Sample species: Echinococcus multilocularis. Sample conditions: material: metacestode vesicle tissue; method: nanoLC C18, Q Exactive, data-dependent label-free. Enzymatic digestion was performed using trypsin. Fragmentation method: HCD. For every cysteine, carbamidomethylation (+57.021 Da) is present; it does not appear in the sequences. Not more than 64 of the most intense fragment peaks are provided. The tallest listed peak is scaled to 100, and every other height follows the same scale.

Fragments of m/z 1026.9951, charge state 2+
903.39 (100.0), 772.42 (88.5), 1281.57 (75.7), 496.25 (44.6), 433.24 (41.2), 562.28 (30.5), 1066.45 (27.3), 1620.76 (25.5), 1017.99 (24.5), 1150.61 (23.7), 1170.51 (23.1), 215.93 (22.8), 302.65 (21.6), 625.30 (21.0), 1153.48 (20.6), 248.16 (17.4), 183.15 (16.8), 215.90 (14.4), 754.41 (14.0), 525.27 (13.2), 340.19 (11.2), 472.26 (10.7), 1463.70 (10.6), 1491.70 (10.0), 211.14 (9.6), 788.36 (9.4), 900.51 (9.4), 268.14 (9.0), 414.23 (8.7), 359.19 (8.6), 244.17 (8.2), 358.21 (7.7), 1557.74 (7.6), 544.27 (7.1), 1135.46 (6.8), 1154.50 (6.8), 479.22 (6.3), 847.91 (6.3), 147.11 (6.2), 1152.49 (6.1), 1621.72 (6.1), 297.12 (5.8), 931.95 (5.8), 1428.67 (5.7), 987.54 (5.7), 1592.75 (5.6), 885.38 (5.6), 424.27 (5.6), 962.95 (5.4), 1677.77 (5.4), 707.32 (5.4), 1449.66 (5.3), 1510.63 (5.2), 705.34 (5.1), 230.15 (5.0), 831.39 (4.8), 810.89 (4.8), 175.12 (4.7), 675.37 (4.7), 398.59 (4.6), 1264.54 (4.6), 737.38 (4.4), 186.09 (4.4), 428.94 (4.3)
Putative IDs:
1) (pyro)-QRIDEYDYSKPIEGQTK | 99%
Elemental formula: C90H137N23O32; Error: -2.1 ppm; Bonds covered: 14 of 16; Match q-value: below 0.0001; Precursor neutral mass: 2051.976 Da; Stretches of unproven order: Q1-R2, I3-D4
Fragment ions:
147.11 y_1
183.15 internal-PI-CO
186.09 internal-GQ
211.14 internal-PI
230.15 y_2-H2O
248.16 y_2
268.14 b_2
340.19 internal-PIE
358.21 y_3-H2O
359.19 y_3-NH3
433.24 y_4
479.22 b_4-NH3
496.25 b_4
525.27 internal-PIEGQ
544.27 y_5-H2O
562.28 y_5
625.30 b_5
675.37 y_6
754.41 y_7-H2O
772.42 y_7
788.36 b_6
810.89 b_13++
885.38 b_7-H2O
900.51 y_8
903.39 b_7
987.54 y_9
1017.99 parent-H2O++
1066.45 b_8
1135.46 b_9-H2O
1150.61 y_10
1153.48 b_9
1264.54 b_10-NH3
1281.57 b_10
1491.70 b_12
1557.74 y_13
1592.75 a_13
1620.76 b_13
1677.77 b_14